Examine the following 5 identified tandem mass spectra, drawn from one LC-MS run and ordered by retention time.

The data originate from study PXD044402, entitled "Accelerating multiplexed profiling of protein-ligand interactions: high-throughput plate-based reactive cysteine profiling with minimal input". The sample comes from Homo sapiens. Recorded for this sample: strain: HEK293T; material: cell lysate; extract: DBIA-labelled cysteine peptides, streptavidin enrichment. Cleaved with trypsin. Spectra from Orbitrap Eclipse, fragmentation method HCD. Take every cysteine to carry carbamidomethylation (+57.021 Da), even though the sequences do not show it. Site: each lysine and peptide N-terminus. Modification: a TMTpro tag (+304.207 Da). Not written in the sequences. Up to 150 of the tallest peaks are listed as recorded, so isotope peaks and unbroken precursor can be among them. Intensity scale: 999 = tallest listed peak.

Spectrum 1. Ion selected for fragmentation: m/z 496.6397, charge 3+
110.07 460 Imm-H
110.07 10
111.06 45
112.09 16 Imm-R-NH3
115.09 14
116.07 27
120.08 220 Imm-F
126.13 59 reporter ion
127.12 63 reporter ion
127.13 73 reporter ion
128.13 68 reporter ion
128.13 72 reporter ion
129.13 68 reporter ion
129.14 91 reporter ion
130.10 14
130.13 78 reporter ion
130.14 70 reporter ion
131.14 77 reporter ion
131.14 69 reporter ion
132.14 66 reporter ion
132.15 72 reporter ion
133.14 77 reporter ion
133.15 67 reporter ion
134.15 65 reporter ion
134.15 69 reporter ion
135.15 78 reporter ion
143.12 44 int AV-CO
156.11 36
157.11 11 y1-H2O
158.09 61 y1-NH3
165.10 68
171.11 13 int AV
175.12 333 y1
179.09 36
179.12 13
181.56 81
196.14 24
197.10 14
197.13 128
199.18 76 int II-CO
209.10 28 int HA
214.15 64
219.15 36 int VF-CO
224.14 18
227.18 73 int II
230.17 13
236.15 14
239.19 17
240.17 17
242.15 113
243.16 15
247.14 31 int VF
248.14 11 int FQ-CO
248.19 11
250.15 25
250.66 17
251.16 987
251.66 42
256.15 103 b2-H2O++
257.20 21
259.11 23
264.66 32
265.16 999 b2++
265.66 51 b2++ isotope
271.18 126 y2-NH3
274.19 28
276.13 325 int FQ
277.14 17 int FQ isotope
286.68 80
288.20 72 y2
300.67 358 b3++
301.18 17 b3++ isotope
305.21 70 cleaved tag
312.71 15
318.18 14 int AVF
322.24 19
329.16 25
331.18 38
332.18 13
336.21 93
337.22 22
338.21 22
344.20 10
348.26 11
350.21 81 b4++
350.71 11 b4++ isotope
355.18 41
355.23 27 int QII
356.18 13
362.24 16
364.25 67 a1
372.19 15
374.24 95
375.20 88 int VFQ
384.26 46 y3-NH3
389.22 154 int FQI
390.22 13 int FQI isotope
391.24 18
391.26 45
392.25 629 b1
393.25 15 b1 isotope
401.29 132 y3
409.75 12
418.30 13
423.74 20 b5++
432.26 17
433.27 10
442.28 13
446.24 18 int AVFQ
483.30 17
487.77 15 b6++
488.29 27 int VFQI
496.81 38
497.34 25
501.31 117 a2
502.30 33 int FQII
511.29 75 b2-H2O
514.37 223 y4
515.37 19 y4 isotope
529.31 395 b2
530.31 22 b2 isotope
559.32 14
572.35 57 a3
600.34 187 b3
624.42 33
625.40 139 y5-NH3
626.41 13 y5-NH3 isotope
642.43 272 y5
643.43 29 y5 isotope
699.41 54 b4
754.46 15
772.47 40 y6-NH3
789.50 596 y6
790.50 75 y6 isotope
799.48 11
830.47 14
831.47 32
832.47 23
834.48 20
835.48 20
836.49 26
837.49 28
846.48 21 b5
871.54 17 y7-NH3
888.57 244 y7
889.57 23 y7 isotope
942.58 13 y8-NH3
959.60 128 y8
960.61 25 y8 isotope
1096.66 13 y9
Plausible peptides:
#1 SHAVFQIILR (confidence 99%)
Protein match: Kinesin-like protein KIF2A (KIF2A, O00139)
Protein positions: 435-444

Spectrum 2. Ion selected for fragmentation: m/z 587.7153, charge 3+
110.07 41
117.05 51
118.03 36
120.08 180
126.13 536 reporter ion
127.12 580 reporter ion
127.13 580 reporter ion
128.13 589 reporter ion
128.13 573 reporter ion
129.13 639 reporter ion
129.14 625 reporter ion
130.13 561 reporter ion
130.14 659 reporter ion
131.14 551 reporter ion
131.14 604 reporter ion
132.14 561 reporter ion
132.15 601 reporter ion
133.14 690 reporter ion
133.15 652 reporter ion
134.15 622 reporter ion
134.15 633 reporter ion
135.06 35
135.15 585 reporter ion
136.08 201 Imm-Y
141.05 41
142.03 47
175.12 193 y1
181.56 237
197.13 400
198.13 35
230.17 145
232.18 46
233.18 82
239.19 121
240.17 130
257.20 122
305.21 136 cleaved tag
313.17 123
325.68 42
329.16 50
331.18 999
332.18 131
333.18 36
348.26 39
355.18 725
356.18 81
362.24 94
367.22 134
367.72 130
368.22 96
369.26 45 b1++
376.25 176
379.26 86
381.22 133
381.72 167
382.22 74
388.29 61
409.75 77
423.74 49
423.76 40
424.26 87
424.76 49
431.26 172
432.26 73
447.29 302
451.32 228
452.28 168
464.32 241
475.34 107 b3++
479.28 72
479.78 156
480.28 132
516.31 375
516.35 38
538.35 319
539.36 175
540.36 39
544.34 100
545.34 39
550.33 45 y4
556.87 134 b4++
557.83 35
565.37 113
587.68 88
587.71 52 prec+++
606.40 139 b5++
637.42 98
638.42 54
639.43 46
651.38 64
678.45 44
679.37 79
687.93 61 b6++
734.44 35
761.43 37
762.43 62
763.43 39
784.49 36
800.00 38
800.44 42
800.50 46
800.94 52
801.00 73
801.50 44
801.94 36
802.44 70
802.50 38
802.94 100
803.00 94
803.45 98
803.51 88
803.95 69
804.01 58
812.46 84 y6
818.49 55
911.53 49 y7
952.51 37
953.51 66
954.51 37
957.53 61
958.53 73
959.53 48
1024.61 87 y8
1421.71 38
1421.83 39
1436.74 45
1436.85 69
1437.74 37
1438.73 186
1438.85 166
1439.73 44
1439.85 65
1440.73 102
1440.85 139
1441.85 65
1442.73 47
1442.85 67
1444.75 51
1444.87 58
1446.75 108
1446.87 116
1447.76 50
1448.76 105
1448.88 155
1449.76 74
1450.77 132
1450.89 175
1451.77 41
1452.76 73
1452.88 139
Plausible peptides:
#1 KLVYVYLVR (confidence 90%)

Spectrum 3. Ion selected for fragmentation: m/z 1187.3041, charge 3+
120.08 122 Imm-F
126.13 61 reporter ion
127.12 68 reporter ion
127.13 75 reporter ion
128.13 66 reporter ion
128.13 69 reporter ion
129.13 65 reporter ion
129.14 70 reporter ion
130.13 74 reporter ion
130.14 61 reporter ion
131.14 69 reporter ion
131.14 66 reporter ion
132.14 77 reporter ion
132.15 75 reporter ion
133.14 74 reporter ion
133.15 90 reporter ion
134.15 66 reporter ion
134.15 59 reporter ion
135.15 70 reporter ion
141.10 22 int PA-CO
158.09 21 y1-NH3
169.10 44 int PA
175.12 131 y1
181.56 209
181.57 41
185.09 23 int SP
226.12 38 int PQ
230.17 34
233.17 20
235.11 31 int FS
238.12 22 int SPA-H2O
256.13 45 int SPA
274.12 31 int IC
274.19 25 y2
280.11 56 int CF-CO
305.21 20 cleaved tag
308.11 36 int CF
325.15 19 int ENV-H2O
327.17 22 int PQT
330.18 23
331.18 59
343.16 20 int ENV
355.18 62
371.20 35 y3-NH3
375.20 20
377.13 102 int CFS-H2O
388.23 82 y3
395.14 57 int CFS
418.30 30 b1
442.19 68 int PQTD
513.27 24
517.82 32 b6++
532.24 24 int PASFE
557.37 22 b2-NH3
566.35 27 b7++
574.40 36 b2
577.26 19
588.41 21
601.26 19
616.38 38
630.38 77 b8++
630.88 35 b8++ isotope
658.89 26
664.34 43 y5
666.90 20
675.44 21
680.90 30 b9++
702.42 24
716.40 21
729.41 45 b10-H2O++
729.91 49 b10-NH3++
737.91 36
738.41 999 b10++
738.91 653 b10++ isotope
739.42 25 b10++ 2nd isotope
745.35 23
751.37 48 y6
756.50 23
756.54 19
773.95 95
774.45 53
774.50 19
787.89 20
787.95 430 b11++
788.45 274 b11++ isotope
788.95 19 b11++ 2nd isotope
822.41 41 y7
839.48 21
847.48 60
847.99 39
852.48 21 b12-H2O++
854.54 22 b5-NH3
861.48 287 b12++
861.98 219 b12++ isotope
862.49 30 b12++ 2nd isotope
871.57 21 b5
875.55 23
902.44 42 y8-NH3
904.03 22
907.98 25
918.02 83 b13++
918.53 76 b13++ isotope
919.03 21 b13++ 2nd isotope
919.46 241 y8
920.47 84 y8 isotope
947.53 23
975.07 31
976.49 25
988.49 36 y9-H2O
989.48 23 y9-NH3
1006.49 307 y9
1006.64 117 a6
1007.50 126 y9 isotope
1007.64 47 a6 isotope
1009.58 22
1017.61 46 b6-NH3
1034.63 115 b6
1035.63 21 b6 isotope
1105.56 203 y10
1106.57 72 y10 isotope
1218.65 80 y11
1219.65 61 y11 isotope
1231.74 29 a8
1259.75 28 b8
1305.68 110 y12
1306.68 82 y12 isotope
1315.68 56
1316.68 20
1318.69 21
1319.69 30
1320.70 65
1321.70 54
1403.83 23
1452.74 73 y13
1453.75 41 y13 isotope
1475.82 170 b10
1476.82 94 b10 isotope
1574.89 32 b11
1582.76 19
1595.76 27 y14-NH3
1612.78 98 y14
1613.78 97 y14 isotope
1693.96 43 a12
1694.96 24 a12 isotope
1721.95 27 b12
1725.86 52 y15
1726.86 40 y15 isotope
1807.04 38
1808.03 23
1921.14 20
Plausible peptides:
#1 LRPLSYPQTDVFLICFSLVSPASFENVR (confidence 99%)

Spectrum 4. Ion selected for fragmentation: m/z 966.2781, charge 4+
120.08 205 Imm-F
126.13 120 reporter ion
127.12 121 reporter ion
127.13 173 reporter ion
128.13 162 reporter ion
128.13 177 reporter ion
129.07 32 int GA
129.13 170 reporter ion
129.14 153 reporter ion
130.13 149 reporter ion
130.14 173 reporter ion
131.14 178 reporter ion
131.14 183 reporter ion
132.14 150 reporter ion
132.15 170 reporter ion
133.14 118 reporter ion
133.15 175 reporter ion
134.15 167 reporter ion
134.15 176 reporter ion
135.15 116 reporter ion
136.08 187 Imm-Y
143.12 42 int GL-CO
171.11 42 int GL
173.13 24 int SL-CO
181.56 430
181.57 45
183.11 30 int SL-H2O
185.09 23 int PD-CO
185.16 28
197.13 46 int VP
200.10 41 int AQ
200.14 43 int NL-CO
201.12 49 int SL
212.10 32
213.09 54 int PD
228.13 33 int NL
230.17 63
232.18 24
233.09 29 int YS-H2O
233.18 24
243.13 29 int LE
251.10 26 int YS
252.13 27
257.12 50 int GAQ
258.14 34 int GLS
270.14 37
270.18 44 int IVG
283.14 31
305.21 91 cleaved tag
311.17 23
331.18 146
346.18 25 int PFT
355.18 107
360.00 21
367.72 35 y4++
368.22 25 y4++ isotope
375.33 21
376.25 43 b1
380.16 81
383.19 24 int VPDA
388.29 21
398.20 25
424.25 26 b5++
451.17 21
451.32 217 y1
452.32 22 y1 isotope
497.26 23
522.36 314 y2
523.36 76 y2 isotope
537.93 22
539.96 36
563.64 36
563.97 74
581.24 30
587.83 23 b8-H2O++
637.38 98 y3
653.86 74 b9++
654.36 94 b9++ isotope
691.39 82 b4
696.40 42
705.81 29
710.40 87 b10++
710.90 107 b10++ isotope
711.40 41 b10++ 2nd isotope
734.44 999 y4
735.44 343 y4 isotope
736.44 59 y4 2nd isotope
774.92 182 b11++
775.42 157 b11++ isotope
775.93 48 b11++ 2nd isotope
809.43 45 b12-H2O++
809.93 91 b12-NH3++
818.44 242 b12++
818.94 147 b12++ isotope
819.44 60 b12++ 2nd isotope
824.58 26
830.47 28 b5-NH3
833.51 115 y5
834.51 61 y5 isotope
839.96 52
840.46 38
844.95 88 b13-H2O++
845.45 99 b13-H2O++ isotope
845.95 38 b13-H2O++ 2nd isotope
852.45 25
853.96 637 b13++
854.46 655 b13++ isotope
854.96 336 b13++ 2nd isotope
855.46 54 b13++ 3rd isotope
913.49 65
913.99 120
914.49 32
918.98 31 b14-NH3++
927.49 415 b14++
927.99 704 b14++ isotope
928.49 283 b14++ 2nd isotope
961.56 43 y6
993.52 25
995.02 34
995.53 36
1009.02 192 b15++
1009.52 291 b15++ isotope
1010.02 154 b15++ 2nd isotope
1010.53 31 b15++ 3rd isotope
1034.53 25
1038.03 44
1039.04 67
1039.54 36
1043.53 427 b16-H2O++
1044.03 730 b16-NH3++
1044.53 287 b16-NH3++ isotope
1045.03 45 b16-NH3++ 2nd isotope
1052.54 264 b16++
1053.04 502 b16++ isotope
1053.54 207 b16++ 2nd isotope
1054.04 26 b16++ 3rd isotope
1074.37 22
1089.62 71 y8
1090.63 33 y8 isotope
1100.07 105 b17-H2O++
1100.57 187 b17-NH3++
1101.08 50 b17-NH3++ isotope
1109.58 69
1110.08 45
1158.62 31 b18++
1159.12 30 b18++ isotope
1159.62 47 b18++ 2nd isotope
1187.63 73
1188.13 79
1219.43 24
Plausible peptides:
#1 ASLDRPFTNLESAFYSIVGLSSLGAQVPDAK (confidence 99%)
Protein match: Dolichyl-diphosphooligosaccharide--protein glycosyltransferase subunit 2 (RPN2, P04844)
Protein positions: 39-69

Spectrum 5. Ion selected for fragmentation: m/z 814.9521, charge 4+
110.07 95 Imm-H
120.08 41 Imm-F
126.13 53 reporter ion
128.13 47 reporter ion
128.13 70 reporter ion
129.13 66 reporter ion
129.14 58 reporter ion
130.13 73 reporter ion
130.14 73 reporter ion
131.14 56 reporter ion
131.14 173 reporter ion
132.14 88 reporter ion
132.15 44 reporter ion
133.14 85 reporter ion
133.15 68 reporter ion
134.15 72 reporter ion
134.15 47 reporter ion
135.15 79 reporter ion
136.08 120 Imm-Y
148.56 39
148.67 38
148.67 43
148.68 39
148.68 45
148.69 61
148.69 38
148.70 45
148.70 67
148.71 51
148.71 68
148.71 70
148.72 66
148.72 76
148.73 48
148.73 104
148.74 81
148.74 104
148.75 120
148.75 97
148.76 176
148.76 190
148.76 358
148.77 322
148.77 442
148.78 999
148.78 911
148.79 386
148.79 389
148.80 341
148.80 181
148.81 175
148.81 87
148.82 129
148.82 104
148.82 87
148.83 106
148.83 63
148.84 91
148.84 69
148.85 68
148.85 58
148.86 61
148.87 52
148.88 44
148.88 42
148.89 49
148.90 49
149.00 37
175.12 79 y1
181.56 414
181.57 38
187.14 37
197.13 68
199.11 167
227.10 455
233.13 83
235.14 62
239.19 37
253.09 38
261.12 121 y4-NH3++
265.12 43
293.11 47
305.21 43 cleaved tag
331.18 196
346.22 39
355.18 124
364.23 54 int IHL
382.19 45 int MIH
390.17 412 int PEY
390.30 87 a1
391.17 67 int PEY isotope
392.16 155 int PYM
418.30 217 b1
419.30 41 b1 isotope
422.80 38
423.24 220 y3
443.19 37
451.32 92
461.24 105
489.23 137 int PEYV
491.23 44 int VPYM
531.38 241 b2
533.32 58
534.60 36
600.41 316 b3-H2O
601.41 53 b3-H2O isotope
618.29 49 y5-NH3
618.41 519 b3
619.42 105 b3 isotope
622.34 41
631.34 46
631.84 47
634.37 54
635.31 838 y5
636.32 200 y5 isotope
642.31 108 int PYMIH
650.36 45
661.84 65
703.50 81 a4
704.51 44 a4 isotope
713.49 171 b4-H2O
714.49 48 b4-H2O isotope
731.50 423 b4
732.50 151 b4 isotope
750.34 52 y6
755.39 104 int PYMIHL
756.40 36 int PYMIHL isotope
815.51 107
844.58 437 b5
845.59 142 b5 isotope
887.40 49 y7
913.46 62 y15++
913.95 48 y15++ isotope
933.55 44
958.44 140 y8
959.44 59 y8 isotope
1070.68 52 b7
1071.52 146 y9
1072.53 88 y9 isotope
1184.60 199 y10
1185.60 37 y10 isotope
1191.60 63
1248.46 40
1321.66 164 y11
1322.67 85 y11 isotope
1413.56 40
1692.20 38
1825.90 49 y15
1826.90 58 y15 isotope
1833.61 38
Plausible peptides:
#1 LLSLLPEYVVPYMIHLLAHDPDFTR (confidence 99%)
Protein match: Sister chromatid cohesion protein PDS5 homolog A (PDS5A, Q29RF7)
Protein positions: 993-1017